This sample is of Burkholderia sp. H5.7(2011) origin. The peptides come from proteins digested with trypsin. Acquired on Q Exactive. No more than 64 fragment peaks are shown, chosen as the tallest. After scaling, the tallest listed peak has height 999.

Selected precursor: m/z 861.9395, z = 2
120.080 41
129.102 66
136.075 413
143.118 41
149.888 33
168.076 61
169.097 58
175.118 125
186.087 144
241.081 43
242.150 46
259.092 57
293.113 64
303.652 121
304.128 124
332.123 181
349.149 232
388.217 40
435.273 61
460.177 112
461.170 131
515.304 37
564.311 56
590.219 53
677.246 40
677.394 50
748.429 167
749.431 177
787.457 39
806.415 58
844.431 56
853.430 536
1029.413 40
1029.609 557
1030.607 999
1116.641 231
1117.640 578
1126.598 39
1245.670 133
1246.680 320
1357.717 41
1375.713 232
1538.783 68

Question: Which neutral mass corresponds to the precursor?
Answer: The calculation (m/z − 1.00728) × 2 returns 1721.864 Da.

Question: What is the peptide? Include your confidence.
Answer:
1. QGYEESPALALEIFR	confident, 99%

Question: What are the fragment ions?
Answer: [(175.118, "y1+ +R"), (435.273, "y3+ +IF"), (564.311, "y4+ +E"), (677.394, "y5+ +L"), (748.429, "y6+ +A"), (1029.609, "y9+ +PAL"), (515.304, "y9++"), (1116.641, "y10+ +S"), (1245.670, "y11+ +E"), (186.087, "b2+ +QG"), (349.149, "b3+ +Y"), (168.076, "b2-H2O+"), (332.123, "b3-NH3+"), (460.177, "b4-H2O+"), (461.170, "b4-NH3+"), (677.246, "b6-NH3+"), (853.430, "precursor-NH3++"), (169.097, "int PA"), (241.081, "int EE-H2O"), (259.092, "int EE"), (293.113, "int YE"), (120.080, "Imm-F"), (136.075, "Imm-Y")]

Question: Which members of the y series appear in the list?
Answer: y1, y3, y4, y5, y6, y9, y10 and y11.

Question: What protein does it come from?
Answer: AMP-dependent synthetase (CO711_25130, A0ABN5D375, Burkholderia cepacia), residues 492 to 506; number of other genes with the same peptide: 7.